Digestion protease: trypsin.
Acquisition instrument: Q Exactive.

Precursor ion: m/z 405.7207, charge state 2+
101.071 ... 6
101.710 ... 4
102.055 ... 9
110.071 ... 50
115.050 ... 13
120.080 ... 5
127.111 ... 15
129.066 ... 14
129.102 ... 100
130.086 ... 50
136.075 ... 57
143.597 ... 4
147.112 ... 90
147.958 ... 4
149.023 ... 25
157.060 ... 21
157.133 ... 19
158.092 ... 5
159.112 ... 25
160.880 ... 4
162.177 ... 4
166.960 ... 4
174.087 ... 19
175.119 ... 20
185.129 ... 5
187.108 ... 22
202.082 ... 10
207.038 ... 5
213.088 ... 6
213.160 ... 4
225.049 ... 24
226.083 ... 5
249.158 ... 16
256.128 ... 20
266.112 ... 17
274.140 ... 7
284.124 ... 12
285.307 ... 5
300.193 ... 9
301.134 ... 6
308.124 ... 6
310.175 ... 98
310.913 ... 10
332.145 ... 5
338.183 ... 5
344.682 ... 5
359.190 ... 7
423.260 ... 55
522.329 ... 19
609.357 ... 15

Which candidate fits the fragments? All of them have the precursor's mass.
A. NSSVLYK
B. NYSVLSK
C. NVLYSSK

Which one? A, NSSVLYK. Matched b and y ion counts: 6 for A, 1 for B and 1 for C.

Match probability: 99%
Interpreted peaks: 129.102 = y1-H2O | 130.086 = y1-NH3 | 136.075 = immonium Y | 147.112 = y1 | 159.112 = int(SV-CO) | 174.087 = a2 | 187.108 = int(SV) | 202.082 = b2 | 213.160 = int(VL) | 256.128 = int(SSV-H2O) | 274.140 = int(SSV) | 300.193 = int(SVL) | 310.175 = y2 | 423.260 = y3 | 522.329 = y4 | 609.357 = y5